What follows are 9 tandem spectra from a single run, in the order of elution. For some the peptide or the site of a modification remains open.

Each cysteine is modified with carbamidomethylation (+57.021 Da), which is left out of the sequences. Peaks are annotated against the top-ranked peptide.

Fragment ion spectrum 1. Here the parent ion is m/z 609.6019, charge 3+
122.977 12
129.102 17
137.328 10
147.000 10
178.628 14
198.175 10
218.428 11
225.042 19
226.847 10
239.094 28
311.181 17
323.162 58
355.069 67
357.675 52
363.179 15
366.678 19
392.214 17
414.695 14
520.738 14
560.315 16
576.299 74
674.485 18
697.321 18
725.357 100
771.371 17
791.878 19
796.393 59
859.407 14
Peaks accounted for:
y4	392.214
y6	576.299
b6	725.357
b6(2+)	363.179
b7	796.393
y1-H2O	129.102
y7-H3PO4(2+)	323.162
y8-H3PO4(2+)	366.678
Sequence: VQRPEDASGGSS[+79.9663]PSGTSK
Estimated probability: 75%
Alternative assignments: VQRPEDASGGS[+79.9663]SPSGTSK [10%]; other [15%]
Localization is not certain.
Protein: Ena/VASP-like protein (EVL, Q9UI08)

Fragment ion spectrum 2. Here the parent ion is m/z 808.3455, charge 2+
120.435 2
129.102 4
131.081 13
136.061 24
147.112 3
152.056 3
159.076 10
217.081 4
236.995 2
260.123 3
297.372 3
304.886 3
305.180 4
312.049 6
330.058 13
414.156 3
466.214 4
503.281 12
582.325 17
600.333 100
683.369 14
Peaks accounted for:
y1	147.112
y3	305.180
y5	503.281
y6	600.333
b2	159.076
b3	260.123
y1-H2O	129.102
y6-H2O	582.325
y7-H3PO4	683.369
b5-H2O	414.156
a2	131.081
internal TD	217.081
Sequence: SATDGNTSTT[+79.9663]PPTSAK
Estimated probability: 65%
Alternative assignments: SATDGNTS[+79.9663]TTPPTSAK [15%]; SATDGNT[+79.9663]STTPPTSAK [10%]; other [10%]
Localization is not certain.
Protein: Cullin-4B (CUL4B, Q13620)

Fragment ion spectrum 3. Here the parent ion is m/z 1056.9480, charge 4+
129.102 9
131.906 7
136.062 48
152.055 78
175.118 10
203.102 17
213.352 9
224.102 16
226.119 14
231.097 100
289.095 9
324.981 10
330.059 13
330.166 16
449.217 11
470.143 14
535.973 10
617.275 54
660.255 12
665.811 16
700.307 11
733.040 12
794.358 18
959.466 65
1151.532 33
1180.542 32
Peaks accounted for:
y3(2+)	203.102
y5	617.275
y11(2+)	665.811
y20(2+)	1151.532
b2	231.097
b3	330.166
y1-H2O	129.102
internal PAG	226.119
Sequence: TEVPGS[+79.9663]PAGTEGNCQEATGPSTVDTQNEPLDMKEPDEEK
Estimated probability: 45%
Alternative assignments: TEVPGSPAGT[+79.9663]EGNCQEATGPSTVDTQNEPLDMKEPDEEK [5%]; TEVPGSPAGTEGNCQEAT[+79.9663]GPSTVDTQNEPLDMKEPDEEK [5%]; other [45%]
Localization is not certain.

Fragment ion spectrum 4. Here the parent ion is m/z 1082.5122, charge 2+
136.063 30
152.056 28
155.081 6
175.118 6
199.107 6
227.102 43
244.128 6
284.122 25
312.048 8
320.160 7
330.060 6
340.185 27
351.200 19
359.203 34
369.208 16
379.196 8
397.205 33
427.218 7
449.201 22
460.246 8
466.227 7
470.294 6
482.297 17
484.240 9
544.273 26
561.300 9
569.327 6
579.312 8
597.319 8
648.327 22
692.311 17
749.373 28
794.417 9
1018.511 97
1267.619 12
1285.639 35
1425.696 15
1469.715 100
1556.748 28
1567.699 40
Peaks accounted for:
y1	175.118
y3	359.203
y4	460.246
y5	561.300
y6	648.327
y7	749.373
y10	1018.511
y13(2+)	692.311
y15	1567.699
b4	397.205
b6	597.319
y5-NH3	544.273
y13-H3PO4	1285.639
y15-H3PO4	1469.715
y16-H3PO4	1556.748
b4-H2O	379.196
b6-H2O	579.312
a4	369.208
a6	569.327
internal GP	155.081
internal PT	199.107
internal PE	227.102
internal GPE	284.122
internal PEL	340.185
internal PELS	427.218
Sequence: LGPELSPSPTS[+79.9663]PTATSTTPSR
Estimated probability: 90%
Alternative assignments: LGPELSPSPT[+79.9663]SPTATSTTPSR [5%]
Localization is not certain.
Theoretical neutral mass: 2163.0097 Da | Explained intensity: 76% | Protein: mRNA decay activator protein ZFP36 (ZFP36, P26651)

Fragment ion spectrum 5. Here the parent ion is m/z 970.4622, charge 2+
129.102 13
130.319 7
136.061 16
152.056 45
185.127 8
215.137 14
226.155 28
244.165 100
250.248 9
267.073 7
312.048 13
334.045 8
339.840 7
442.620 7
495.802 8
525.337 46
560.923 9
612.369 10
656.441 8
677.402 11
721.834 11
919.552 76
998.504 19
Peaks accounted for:
y2	244.165
y5	525.337
y6	612.369
y9	919.552
b2	185.127
y1-H2O	129.102
y2-H2O	226.155
internal IT	215.137
Sequence: ALSSGGS[+79.9663]ITS[+79.9663]PPLSPALPK
Estimated probability: 25%
Alternative assignments: ALS[+79.9663]SGGSITS[+79.9663]PPLSPALPK [20%]; ALSS[+79.9663]GGSITS[+79.9663]PPLSPALPK [20%]; ALSSGGSIT[+79.9663]S[+79.9663]PPLSPALPK [10%]; other [25%]
Localization is not certain.

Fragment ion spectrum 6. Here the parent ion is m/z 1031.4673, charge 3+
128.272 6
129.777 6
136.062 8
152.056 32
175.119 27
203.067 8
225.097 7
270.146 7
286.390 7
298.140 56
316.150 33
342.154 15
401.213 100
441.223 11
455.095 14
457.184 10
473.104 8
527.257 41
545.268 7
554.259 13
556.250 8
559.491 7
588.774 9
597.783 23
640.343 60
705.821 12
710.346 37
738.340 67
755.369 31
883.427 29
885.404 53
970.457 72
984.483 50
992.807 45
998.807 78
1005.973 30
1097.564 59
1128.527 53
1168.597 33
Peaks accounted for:
y1	175.119
y3	401.213
b2	203.067
b3	316.150
b7	738.340
b8	885.404
b9	984.483
b10	1097.564
b11	1168.597
y5-H3PO4	527.257
y6-H3PO4	640.343
y7-H3PO4	755.369
y8-H3PO4	883.427
y9-H3PO4	970.457
y10-H3PO4(2+)	554.259
y11-H3PO4(2+)	597.783
y13-H3PO4(2+)	705.821
y19-H3PO4(2+)	1005.973
b3-H2O	298.140
a7	710.346
parent-H3PO4(3+)	998.807
internal SH	225.097
internal GHF	342.154
internal GHFV	441.223
internal DGHF	457.184
Sequence: DSLLDGHFVLATLSDTDSHSQDLGS[+79.9663]PER
Estimated probability: 99%
Theoretical neutral mass: 3091.3772 Da | Explained intensity: 82% | Protein: Cell cycle checkpoint control protein RAD9A (RAD9A, Q99638)

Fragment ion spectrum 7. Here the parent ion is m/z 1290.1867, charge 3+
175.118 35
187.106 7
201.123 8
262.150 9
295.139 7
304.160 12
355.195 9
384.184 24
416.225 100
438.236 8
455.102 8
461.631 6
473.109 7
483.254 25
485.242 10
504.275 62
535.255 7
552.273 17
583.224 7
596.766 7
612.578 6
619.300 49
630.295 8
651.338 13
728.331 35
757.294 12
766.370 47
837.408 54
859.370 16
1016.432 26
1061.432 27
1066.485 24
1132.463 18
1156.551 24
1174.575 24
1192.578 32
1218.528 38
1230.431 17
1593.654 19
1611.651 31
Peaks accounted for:
y1	175.118
y2	304.160
y4	504.275
y5	619.300
y6	766.370
y7	837.408
y9	1066.485
b2	201.123
y14-H3PO4	1611.651
b8-H2O	757.294
Sequence: LSGEGDTDLGALSNDGSDDGPSVMDETS[+79.9663]NDAFDSLER
Estimated probability: 60%
Alternative assignments: LSGEGDTDLGALSNDGSDDGPSVMDET[+79.9663]SNDAFDSLER [30%]
Localization is not certain.
Protein: Zinc finger protein 609 (ZNF609, O15014)

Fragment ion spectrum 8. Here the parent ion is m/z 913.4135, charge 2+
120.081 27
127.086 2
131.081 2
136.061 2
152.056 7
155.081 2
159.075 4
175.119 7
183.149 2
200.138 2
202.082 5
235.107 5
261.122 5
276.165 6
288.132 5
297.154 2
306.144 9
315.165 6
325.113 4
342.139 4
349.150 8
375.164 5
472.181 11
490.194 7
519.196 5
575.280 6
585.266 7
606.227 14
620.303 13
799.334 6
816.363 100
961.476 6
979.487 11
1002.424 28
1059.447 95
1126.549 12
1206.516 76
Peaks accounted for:
y1	175.119
y2	276.165
y3	519.196
y4	606.227
y6	816.363
y8	1002.424
y9	1059.447
y10	1206.516
b2	159.075
b3	306.144
b6	620.303
y6-NH3	799.334
b3-H2O	288.132
b4-H2O	375.164
b5-NH3	490.194
a2	131.081
internal SN	202.082
internal FS	235.107
internal SNL-H2O	297.154
internal SNL	315.165
internal FSN	349.150
imm. F	120.081
Sequence: SAFSNLFGGEPLSY[+79.9663]TR
Estimated probability: 99%
Theoretical neutral mass: 1824.8084 Da | Explained intensity: 84% | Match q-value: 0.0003 | Protein: Transferrin receptor protein 1 (TFRC, P02786)

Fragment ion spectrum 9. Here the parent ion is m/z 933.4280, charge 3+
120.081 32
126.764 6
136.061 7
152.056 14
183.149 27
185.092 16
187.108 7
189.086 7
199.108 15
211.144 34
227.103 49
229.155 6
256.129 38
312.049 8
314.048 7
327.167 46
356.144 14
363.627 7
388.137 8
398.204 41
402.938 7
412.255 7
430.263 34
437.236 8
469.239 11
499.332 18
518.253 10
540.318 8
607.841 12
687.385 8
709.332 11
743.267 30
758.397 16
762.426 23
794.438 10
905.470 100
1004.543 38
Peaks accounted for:
y4	430.263
y7	758.397
y8	905.470
y9	1004.543
y11(2+)	607.841
b2	189.086
y2-NH3	229.155
y4-H2O	412.255
y5-H2O	540.318
b5-H3PO4	518.253
internal PEE	356.144
internal PEPL	437.236
internal PEEEEE	743.267
imm. F	120.081
Sequence: STFS[+79.9663]LPEEEEEPEPLVFAEQPSVK
Estimated probability: 55%
Alternative assignments: S[+79.9663]TFSLPEEEEEPEPLVFAEQPSVK [30%]; other [15%]
Localization is not certain.
Protein: E3 ubiquitin-protein ligase TRAF7 (TRAF7, Q6Q0C0)

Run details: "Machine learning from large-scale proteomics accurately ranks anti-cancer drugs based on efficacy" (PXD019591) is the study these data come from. The sample derives from Homo sapiens. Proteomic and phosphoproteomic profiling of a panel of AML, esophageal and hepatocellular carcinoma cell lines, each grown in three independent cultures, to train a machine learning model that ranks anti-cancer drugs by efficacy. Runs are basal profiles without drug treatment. Conditions of this sample: material: cancer cell line. Digestion was done with trypsin. Data were collected on Q Exactive Plus.